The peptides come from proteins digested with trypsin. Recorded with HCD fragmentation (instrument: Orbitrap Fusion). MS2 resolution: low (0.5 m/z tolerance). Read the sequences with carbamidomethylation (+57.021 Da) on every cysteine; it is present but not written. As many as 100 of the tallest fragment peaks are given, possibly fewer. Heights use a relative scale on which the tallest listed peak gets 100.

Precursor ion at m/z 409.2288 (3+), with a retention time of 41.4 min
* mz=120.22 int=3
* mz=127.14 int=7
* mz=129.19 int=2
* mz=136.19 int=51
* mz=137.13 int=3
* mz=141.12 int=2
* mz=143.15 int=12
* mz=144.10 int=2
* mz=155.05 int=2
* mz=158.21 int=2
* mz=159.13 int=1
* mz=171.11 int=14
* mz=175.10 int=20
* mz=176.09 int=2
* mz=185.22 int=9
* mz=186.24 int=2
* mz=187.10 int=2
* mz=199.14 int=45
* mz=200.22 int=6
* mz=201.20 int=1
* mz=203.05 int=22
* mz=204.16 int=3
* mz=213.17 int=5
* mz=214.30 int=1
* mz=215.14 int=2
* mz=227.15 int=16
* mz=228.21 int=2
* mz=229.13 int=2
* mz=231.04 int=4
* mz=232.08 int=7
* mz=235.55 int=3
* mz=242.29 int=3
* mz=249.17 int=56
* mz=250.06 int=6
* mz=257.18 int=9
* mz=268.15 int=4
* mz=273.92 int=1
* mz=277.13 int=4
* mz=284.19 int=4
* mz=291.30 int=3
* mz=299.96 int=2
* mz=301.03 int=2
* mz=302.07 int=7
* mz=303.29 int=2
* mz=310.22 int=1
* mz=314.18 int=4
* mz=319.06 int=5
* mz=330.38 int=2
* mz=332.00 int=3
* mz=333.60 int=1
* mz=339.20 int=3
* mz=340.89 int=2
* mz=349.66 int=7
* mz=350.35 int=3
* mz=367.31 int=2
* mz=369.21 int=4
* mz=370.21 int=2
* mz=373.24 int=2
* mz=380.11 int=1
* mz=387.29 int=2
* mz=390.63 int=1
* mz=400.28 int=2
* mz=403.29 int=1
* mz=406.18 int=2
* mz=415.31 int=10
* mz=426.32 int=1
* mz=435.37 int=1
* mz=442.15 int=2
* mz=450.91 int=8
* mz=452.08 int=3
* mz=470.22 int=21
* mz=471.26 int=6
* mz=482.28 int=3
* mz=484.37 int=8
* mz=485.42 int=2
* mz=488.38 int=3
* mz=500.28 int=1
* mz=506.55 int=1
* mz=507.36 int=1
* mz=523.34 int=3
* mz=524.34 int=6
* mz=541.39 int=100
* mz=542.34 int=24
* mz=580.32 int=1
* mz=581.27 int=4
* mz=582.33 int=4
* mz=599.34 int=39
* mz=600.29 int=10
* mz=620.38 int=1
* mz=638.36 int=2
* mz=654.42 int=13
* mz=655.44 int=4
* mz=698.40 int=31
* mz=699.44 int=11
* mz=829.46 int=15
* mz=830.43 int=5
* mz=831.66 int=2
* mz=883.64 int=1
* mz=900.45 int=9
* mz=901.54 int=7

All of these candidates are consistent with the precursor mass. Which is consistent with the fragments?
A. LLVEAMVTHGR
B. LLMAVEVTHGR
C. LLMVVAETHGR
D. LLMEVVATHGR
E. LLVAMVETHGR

E = LLVAMVETHGR. Counting the matched b and y ions gives 11 for A, 10 for B, 10 for C, 10 for D and 16 for E.

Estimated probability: 99%
Marked peaks: 175.10: y1, 232.08: y2, 369.21: y3, 185.22: y3²⁺, 470.22: y4, 599.34: y5, 698.40: y6, 349.66: y6²⁺, 829.46: y7, 415.31: y7²⁺, 900.45: y8, 450.91: y8²⁺, 227.15: b2, 314.18: b6²⁺, 215.14: y2-NH3, 199.14: a2, 471.26: y4 13C, 600.29: y5 13C, 699.44: y6 13C, 830.43: y7 13C